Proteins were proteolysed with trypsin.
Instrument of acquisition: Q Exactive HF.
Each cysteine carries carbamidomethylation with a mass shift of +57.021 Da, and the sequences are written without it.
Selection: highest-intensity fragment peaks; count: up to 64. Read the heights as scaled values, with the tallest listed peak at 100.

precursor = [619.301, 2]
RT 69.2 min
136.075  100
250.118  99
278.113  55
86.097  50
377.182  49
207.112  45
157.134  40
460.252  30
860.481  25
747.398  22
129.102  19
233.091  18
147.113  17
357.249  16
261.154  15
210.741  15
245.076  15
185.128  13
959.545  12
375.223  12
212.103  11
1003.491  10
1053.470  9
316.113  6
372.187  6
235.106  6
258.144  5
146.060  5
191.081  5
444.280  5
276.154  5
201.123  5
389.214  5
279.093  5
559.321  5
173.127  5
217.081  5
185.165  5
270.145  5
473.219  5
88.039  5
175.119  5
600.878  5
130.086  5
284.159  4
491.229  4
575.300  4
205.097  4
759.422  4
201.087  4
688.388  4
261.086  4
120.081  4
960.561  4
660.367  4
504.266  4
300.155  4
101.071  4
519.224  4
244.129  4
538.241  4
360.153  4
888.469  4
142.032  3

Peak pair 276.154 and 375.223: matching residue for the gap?
Delta = 99.069; match: valine (V) (residue mass 99.068).

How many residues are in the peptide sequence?
A total of 11 residues.

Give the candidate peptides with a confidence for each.
AYDEALAEVEK
Chance of being right: 99%

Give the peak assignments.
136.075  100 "immonium Y"
250.118  99 "none"
278.113  55 "none"
86.097  50 "immonium L/I"
377.182  49 "none"
207.112  45 "a2"
157.134  40 "none"
460.252  30 "none"
860.481  25 "none"
747.398  22 "none"
129.102  19 "y1-H2O"
233.091  18 "none"
147.113  17 "y1"
357.249  16 "none"
261.154  15 "none"
210.741  15 "none"
245.076  15 "none"
185.128  13 "none"
959.545  12 "none"
375.223  12 "y3"
212.103  11 "none"
1003.491  10 "y9"
1053.470  9 "none"
316.113  6 "int. DEA"
372.187  6 "none"
235.106  6 "b2"
258.144  5 "y2-H2O"
146.060  5 "none"
191.081  5 "none"
444.280  5 "none"
276.154  5 "y2"
201.123  5 "none"
389.214  5 "none"
279.093  5 "none"
559.321  5 "none"
173.127  5 "none"
217.081  5 "none"
185.165  5 "none"
270.145  5 "none"
473.219  5 "none"
88.039  5 "immonium D"
175.119  5 "none"
600.878  5 "none"
130.086  5 "y1-NH3"
284.159  4 "none"
491.229  4 "none"
575.300  4 "y5"
205.097  4 "none"
759.422  4 "y7"
201.087  4 "none"
688.388  4 "y6"
261.086  4 "none"
120.081  4 "none"
960.561  4 "none"
660.367  4 "none"
504.266  4 "y4"
300.155  4 "int. AEV"
101.071  4 "none"
519.224  4 "none"
244.129  4 "none"
538.241  4 "none"
360.153  4 "none"
888.469  4 "y8"
142.032  3 "none"

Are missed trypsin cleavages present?
Missed sites: 0.

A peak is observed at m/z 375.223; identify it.
mz=375.223; ion=y3; description=the last 3 residues (VEK), charge 1+

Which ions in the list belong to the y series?
y1, y2, y3, y4, y5, y6, y7, y8 and y9.